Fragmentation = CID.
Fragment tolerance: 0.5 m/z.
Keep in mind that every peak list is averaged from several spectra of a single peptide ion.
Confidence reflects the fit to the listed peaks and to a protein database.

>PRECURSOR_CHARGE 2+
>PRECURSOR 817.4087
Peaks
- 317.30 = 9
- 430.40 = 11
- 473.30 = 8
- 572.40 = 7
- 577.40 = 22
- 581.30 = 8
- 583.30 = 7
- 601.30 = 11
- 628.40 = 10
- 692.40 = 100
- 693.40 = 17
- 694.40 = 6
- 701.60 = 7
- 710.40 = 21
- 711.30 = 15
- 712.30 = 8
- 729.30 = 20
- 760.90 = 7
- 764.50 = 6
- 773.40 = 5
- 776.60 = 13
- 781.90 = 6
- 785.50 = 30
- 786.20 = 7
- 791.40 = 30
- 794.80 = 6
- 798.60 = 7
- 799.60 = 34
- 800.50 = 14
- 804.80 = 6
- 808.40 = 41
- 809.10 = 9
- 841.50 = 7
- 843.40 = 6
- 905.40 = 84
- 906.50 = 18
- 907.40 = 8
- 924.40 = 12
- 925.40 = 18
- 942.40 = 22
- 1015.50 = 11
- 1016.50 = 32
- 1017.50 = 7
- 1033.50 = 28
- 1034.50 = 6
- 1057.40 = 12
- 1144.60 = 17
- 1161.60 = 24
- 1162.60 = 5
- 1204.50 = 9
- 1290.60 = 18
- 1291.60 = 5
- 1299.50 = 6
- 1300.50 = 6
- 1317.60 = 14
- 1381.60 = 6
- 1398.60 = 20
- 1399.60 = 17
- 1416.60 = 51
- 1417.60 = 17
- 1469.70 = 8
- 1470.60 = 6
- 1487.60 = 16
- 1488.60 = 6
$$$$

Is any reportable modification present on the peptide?
Yes, report oxidation on M10.

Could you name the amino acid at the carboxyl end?
Lysine, written K.

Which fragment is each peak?
| m/z | ion |
|---|---|
| 692.40 | y6 |
| 905.40 | y8 |
| 1416.60 | b12 |
| 808.40 | p-H2O²⁺ |
| 1016.50 | y9-NH3 |
| 791.40 | y7 |
| 1033.50 | y9 |
| 1161.60 | y10 |
| 942.40 | b8 |
| 577.40 | y5 |
| 710.40 | y12²⁺ |
| 1398.60 | b12-H2O |
| 729.30 | b6 |
| 1290.60 | y11 |
| 906.50 | y8 M+1 |
| 925.40 | b8-NH3 |
| 1144.60 | y10-NH3 |
| 693.40 | y6 M+1 |
| 1417.60 | b12 M+1 |
| 1487.60 | b13 |
| 1317.60 | b11 |
| 924.40 | b8-H2O |
| 1057.40 | b9 |
| 1015.50 | y9-H2O |
| 601.30 | b5 |
| 430.40 | y4 |
| 317.30 | y3 |
| 1204.50 | b10 |
| 581.30 | y10²⁺ |
| 473.30 | b4 |
| 1469.70 | b13-H2O |
| 583.30 | b5-H2O |
| 760.90 | y13²⁺ |
| 572.40 | y10-H2O²⁺ |
| 1017.50 | y9-NH3 M+1 |
| 1488.60 | b13 M+1 |
| 1034.50 | y9 M+1 |
| 1300.50 | b11-NH3 |
| 843.40 | b7 |
| 1299.50 | b11-H2O |
| 1291.60 | y11 M+1 |
| 773.40 | y7-H2O |
| 1162.60 | y10 M+1 |

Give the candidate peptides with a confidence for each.
LTEEQQNVDM(ox)LVAK, 99%

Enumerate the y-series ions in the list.
y3, y4, y5, y6, y7, y8, y9, y10, y11, y12 and y13.

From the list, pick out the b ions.
b4, b5, b6, b7, b8, b9, b10, b11, b12 and b13.

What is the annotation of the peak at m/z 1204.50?
Ion b10 is the peak at m/z 1204.50: the first 10 residues (LTEEQQNVDM), charge 1+.

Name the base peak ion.
Ion y6 is the peak at m/z 692.40: the last 6 residues (DMLVAK), charge 1+.